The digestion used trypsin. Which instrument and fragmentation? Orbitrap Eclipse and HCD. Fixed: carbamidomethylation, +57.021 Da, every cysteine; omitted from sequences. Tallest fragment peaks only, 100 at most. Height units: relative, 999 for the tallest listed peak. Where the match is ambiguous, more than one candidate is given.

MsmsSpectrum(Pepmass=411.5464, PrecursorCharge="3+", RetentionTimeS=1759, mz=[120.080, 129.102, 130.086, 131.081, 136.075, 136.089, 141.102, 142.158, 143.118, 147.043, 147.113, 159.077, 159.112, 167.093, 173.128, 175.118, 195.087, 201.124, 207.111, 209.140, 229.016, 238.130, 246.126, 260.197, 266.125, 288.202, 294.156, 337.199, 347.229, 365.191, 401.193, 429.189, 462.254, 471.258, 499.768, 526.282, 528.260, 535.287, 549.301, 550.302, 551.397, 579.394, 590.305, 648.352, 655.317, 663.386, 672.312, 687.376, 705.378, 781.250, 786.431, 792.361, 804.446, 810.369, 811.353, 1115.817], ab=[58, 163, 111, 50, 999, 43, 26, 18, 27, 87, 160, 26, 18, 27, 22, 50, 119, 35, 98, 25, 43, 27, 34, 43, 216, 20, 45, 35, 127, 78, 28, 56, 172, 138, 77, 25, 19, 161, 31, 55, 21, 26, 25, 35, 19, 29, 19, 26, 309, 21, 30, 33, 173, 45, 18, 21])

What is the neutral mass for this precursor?
1231.617 Da [(m/z − 1.00728) × 3].

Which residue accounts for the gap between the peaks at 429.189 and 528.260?
The two peaks differ by 99.071; this matches valine (V), residue mass 99.068.

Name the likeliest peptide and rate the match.
1. YAGHVGSVN[+0.9840]SIK (confidence 99%)

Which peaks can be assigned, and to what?
y1-H2O at 129.10, y1-NH3 at 130.09, Imm-Y at 136.08, y1 at 147.11, internal GH-CO at 167.09, internal SI-CO at 173.13, internal GH at 195.09, internal SI at 201.12, a2 at 207.11, y2 at 260.20, internal AGH at 266.13, internal GHV at 294.16, y3 at 347.23, internal AGHV at 365.19, a4 at 401.19, b4 at 429.19, y4 at 462.25, y9++ at 471.26, y10++ at 499.77, y11-H2O++ at 526.28, b5 at 528.26, y11++ at 535.29, y6 at 648.35, b7 at 672.31, y7-H2O at 687.38, y7 at 705.38, y8-H2O at 786.43, y8 at 804.45

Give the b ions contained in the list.
b4, b5 and b7.

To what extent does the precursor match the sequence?
With a calculated m/z of 411.5472, the error comes to -1.9 ppm.

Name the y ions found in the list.
y1, y2, y3, y4, y6, y7, y8, y9, y10 and y11.